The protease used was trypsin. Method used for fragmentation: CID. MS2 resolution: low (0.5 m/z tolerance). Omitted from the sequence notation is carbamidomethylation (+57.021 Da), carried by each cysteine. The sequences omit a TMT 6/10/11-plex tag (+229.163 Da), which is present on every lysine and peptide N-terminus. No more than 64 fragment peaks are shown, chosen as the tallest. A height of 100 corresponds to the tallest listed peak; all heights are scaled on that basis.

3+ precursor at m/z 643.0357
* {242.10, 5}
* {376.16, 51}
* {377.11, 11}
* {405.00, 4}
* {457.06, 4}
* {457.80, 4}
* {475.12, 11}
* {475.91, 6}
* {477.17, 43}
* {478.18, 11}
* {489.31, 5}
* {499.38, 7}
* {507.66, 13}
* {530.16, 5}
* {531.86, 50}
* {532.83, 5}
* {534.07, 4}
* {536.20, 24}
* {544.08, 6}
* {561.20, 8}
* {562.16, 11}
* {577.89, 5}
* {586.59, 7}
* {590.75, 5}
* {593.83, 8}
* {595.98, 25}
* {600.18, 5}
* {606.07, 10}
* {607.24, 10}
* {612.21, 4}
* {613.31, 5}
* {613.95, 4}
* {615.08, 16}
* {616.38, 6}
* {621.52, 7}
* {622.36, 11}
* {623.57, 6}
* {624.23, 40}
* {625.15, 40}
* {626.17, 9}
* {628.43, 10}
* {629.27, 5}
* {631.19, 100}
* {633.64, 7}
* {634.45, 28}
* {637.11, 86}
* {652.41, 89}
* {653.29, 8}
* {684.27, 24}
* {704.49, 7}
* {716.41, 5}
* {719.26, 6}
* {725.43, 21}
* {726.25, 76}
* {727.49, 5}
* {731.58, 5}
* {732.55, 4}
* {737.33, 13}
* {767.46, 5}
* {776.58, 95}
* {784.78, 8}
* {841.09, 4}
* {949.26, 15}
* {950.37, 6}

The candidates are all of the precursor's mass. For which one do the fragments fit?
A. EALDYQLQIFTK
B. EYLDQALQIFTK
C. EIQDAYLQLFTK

Option C, EIQDAYLQLFTK.

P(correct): 99%
Interpreted peaks: 776.58 b_11^2+, 652.41 b_9^2+, 637.11 parent-H2O^3+, 726.25 b_10^2+, 376.16 y_1, 531.86 b_7^2+, 477.17 y_2, 624.23 y_3, 595.98 b_8^2+, 949.26 b_6, 737.33 y_4, 478.18 y_2 M+1, 562.16 y_7-H2O^2+, 475.12 b_6^2+, 377.11 y_1 M+1, 607.24 y_3-NH3 or y_8^2+, 784.78 y_11^2+, 950.37 b_6 M+1, 600.18 b_3